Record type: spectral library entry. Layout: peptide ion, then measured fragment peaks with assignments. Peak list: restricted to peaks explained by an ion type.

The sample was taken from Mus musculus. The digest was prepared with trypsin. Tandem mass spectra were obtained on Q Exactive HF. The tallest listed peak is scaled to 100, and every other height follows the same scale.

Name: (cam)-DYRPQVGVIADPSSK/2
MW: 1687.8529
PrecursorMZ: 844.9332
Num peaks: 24
129.102 10 y1-H2O
130.086 4 y1-NH3
147.113 6 y1
185.092 4 PS internal
216.134 8 y2-H2O
226.119 4 PQ internal
234.145 20 y2
254.114 7 PSS-H2O internal
272.124 4 PSS internal
308.124 5 a2
321.177 13 y3
382.207 5 PQVG internal
400.219 14 y4-H2O
418.230 80 y4
492.220 8 b3
873.427 13 b7
944.493 8 a8
972.493 16 b8
1057.585 9 a9
1085.576 6 b9
1128.616 7 a10
1156.609 8 b10
1271.638 100 b11
1516.813 17 y14
Match confidence: good, 85%